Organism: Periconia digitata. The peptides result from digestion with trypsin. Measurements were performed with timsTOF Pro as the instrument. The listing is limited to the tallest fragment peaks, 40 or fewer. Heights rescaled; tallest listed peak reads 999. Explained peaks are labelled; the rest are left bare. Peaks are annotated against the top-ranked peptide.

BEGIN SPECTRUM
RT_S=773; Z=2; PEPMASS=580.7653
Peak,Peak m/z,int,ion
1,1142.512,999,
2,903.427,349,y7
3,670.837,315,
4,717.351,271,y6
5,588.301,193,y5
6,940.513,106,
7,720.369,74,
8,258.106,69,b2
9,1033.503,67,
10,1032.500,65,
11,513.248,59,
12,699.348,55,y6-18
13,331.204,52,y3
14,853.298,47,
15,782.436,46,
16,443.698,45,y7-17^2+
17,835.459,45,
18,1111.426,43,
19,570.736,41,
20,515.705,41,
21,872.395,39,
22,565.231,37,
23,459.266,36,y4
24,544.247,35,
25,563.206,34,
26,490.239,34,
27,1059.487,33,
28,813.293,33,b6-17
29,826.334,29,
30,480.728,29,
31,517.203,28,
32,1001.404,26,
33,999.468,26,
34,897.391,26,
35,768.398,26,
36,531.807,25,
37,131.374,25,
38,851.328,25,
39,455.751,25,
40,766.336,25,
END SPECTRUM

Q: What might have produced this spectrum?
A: QEWEEQGVR (confident)

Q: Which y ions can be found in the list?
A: y3, y4, y5, y6 and y7.

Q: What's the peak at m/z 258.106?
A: For m/z 258.106, the assignment is b2: the first 2 residues (QE), charge 1+.